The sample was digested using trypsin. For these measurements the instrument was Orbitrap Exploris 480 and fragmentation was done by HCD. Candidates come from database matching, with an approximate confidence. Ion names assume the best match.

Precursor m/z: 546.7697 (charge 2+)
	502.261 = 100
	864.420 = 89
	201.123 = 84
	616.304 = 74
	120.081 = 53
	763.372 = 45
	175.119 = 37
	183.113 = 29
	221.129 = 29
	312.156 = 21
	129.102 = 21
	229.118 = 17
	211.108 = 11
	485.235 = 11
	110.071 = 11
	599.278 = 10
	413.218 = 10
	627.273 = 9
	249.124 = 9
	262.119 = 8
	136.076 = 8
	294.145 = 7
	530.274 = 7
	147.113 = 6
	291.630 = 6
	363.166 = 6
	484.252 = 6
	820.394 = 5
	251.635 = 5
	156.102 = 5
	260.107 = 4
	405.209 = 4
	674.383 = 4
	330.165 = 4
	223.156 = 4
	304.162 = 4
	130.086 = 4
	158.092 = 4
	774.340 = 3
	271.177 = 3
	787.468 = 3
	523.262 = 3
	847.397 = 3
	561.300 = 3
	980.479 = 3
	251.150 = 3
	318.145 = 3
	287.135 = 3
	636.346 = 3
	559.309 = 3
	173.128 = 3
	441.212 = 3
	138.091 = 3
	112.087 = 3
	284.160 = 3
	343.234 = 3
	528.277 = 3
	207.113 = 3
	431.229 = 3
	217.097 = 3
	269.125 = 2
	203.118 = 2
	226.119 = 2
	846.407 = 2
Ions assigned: y1 175.119 | y2 304.162 | y3 405.209 | y4 502.261 | y4++ 251.635 | y5 616.304 | y6 763.372 | y7 864.420 | b2 229.118 | b3 330.165 | y1-NH3 158.092 | y2-NH3 287.135 | y4-H2O 484.252 | y4-NH3 485.235 | y5-NH3 599.278 | y7-H2O 846.407 | y7-NH3 847.397 | b2-H2O 211.108 | b3-H2O 312.156 | a2 201.123 | internal TF-CO 221.129 | internal TF 249.124 | internal FN 262.119 | internal TFN 363.166 | immonium R-NH3 112.087 | immonium F 120.081
Sequence: EVTFNPTER - near certain, 99%
Error: +0.1 ppm | Share of listed intensity explained: 76% | Neutral mass: 1091.525 Da | Residues whose order the peaks leave open: E1-V2